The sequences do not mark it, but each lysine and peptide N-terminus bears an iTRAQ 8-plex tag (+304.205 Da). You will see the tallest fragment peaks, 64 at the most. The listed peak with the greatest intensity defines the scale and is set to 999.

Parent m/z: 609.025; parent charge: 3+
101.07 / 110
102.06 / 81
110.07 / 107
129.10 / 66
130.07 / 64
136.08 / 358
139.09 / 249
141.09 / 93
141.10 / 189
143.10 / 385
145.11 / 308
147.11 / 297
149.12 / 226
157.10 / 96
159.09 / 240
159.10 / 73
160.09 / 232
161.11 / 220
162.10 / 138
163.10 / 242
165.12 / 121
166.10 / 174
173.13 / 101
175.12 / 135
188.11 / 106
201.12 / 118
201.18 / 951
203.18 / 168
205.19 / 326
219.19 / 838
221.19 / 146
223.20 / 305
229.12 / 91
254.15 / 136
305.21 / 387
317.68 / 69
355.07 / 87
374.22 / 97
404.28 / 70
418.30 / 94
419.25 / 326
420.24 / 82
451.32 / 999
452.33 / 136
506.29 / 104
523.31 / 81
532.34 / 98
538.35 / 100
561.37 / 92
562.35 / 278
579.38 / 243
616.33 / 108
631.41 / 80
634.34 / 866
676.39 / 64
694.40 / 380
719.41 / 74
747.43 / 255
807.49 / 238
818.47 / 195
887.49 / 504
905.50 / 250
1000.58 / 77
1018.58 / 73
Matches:
1. NSQIASILDQK (0.99)
Theoretical neutral mass: 1824.0566 Da | Intensity explained: 40%
Ions assigned: immonium Q = 101.07; intact tag = 305.21; b1 = 419.25; y1 = 451.32; b2 = 506.29; y2-H2O = 561.37; y2-NH3 = 562.35; y2 = 579.38; b3-H2O = 616.33; b3 = 634.34; y3-H2O = 676.39; y3 = 694.40; b4 = 747.43; y4 = 807.49; b5 = 818.47; b6-H2O = 887.49; b6 = 905.50; b7-H2O = 1000.58; b7 = 1018.58

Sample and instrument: Species: Acanthochromis polyacanthus. Recorded for this sample: material: whole brain; time: juvenile, 5 weeks old; extract: protein, tryptic peptides, SCX fractionated; mixed channels: control and elevated CO2 (short-term, long-term, inter-generational) for sensitive and tolerant parental phenotypes. Proteins were subjected to digestion with trypsin. MS used: Q Exactive HF.